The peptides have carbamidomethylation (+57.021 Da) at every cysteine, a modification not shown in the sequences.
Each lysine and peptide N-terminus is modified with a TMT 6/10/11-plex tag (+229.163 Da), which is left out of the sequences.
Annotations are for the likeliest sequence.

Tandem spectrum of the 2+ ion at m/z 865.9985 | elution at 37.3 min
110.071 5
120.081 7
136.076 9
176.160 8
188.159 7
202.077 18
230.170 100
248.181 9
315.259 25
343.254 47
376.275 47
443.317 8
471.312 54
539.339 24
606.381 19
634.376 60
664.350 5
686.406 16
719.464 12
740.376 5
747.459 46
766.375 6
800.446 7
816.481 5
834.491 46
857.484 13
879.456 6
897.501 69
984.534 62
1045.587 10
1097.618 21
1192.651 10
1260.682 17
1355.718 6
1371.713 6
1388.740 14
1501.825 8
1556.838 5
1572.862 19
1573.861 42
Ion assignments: 120.081: immonium F; 136.076: immonium Y; 230.170: cleaved tag; 315.259: a1; 343.254: b1; 376.275: y1; 443.317: a2; 471.312: b2; 539.339: y2; 606.381: a3; 634.376: b3; 686.406: y3; 719.464: a4; 747.459: b4; 800.446: y4; 816.481: b5-H2O; 834.491: b5; 857.484: precursor-NH3 2+; 897.501: y5; 984.534: y6; 1045.587: b7; 1097.618: y7; 1192.651: b8; 1260.682: y8; 1355.718: b9; 1371.713: y9-NH3; 1388.740: y9
ID: LQYISPNFYK, confident
PTMs: only the fixed ones
Chemical formula: C78[13C]8H129N15[15N]2O20
Calculated monoisotopic mass: 1729.9809 Da
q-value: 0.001
Order not shown by the fragments: none

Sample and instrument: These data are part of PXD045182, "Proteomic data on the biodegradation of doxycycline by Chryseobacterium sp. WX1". The sample comes from Chryseobacterium sp. P567. Cleaved with trypsin. Instrument = Orbitrap Exploris 480; fragmentation = HCD.